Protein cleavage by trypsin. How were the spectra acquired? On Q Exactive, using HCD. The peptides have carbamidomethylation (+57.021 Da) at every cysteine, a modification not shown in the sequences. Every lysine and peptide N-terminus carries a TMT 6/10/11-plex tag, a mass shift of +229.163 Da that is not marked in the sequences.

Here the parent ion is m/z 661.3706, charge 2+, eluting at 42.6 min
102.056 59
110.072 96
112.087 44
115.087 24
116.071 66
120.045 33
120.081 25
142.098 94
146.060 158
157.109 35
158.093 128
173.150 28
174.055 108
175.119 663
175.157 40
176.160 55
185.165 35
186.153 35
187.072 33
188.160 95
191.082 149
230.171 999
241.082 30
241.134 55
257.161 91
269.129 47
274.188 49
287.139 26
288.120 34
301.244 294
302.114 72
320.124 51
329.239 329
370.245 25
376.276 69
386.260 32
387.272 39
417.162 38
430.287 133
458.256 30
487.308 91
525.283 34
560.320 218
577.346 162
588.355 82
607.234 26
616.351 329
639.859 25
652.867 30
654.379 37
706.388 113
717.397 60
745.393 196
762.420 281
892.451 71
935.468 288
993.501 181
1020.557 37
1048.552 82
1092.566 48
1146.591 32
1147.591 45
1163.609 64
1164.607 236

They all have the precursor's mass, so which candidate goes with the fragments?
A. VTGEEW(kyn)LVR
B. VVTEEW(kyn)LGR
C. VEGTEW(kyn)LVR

VTGEEW(kyn)LVR, choice A. Matched b and y ion counts: 14 for A, 3 for B and 11 for C.

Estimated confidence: 90%
What each peak is: cleaved tag = 230.171 | y1 = 175.119 | b1 = 329.239 | b4 = 616.351 | a1 = 301.244 | b6 = 935.468 | y4-NH3 = 560.320 | b5 = 745.393 | y8 = 993.501 | y4 = 577.346 | b2 = 430.287 | y1-NH3 = 158.093 | y5 = 706.388 | y2-NH3 = 257.161 | b3 = 487.308 | b7 = 1048.552 | a4 = 588.355 | internal EW(kyn)-H2O = 302.114 | y7 = 892.451 | a5 = 717.397 | E immonium = 102.056 | internal EW(kyn) = 320.124 | y2 = 274.188 | R-NH3 immonium = 112.087 | y3 = 387.272 | internal TGEE = 417.162 | a7 = 1020.557 | y1-H2O = 157.109 | internal TGE = 288.120 | internal GE = 187.072 | y3-NH3 = 370.245